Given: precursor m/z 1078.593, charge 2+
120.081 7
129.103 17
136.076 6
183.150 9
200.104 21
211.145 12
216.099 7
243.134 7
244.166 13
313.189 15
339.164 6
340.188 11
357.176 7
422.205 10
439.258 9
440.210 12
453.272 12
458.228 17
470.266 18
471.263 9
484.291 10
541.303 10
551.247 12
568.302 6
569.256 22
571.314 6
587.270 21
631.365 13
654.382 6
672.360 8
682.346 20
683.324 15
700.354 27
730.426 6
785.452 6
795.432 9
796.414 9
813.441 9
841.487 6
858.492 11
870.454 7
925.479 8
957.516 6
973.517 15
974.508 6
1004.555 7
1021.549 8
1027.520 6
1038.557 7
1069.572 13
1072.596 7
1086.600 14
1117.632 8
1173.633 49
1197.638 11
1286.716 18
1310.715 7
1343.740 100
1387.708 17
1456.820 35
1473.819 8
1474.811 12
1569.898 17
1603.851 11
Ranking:
  ELNTELIGLSIDQVFSHIK (very high, 99%)
Modified residues: none; Elemental formula: C97H158N24O31; Theoretical neutral mass: 2155.1525 Da; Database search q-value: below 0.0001; Species: Methanococcus maripaludis; Neutral mass: 2155.171 Da
Labelled peaks:
120.081 7 imm(F)
129.103 17 y1-H2O
136.076 6 ?
183.150 9 ?
200.104 21 ?
211.145 12 ?
216.099 7 internal-NT
243.134 7 b2
244.166 13 ?
313.189 15 ?
339.164 6 b3-H2O
340.188 11 ?
357.176 7 b3
422.205 10 ?
439.258 9 ?
440.210 12 b4-H2O
453.272 12 ?
458.228 17 b4
470.266 18 ?
471.263 9 ?
484.291 10 y4
541.303 10 ?
551.247 12 ?
568.302 6 ?
569.256 22 b5-H2O
571.314 6 ?
587.270 21 b5
631.365 13 y5
654.382 6 ?
672.360 8 a6
682.346 20 b6-H2O
683.324 15 b6-NH3
700.354 27 b6
730.426 6 y6
785.452 6 y14(2+)
795.432 9 b7-H2O
796.414 9 b7-NH3
813.441 9 b7
841.487 6 ?
858.492 11 y7
870.454 7 b8
925.479 8 ?
957.516 6 y17(2+)
973.517 15 y8
974.508 6 ?
1004.555 7 ?
1021.549 8 ?
1027.520 6 ?
1038.557 7 ?
1069.572 13 p-H2O(2+)
1072.596 7 ?
1086.600 14 y9
1117.632 8 ?
1173.633 49 y10
1197.638 11 ?
1286.716 18 y11
1310.715 7 ?
1343.740 100 y12
1387.708 17 ?
1456.820 35 y13
1473.819 8 ?
1474.811 12 ?
1569.898 17 y14
1603.851 11 ?
Probably mixed in: IPLEVEGADILYSVIAPEPK/2 at m/z 1077.10, with b2 211.15, y2 244.17, b4 453.27, y4 470.27, y5 541.30, y6 654.38

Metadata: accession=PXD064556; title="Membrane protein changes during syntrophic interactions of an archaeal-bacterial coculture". The study covers Nitratidesulfovibrio vulgaris str. Hildenborough and Methanococcus maripaludis S2. Recorded for this sample: material: whole cells; medium: CCMA medium, anaerobic, 37 °C; time: stationary phase. Proteolysis: trypsin. The measurements used Orbitrap Exploris 480 as the mass spectrometer and HCD for fragmentation.